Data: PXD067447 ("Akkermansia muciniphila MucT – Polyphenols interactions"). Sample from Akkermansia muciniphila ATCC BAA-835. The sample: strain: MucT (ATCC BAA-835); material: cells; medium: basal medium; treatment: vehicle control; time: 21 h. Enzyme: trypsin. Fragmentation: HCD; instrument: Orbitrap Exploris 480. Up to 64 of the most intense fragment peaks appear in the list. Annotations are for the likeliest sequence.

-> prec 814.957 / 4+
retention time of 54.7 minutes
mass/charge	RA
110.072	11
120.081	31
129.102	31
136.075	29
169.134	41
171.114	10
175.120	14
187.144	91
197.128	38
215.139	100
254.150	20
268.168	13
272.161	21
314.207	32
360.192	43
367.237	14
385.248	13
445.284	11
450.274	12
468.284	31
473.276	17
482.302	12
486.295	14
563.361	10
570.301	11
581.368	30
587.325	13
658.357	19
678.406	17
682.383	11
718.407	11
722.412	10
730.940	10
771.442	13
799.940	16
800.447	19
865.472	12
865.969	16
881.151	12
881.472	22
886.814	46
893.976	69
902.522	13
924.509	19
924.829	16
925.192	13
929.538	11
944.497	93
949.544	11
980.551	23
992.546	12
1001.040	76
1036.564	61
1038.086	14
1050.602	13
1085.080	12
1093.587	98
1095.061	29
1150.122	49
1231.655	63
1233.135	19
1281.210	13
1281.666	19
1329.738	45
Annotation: y1 at 175.120; y5 at 678.406; y13^2 at 771.442; y14^2 at 799.940; y15^2 at 865.472; y16^2 at 893.976; y17^2 at 944.497; y18^2 at 1001.040; y19^2 at 1036.564; y20^2 at 1093.587; y21^2 at 1150.122; y22^2 at 1231.655; y23^2 at 1281.210; y24^2 at 1329.738; y24^3 at 886.814; y25^3 at 924.509; b2 at 215.139; b3 at 314.207; b4 at 385.248; b5 at 486.295; y20-17^2 at 1085.080; b2-18 at 197.128; b4-18 at 367.237; b5-18 at 468.284; b6-18 at 581.368; b25-17^2 at 1281.666; a2 at 187.144; int(VA) at 171.114; int(VAT-18) at 254.150; int(VAT) at 272.161; int(PVY) at 360.192; int(LPVY) at 473.276; int(PVYLN) at 587.325; int(PVYLNA) at 658.357; immonium H at 110.072; immonium Y at 136.075; y14^2 iso1 at 800.447; y15^2 iso1 at 865.969
Match: TLVATLPVYLNALTGMGVHVVTVNDYLARR
Probability: 99%
Elemental formula: C147H242N40O41S
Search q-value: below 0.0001
Residues whose order the peaks leave open: T1-L2, V18-D25, Y26-R29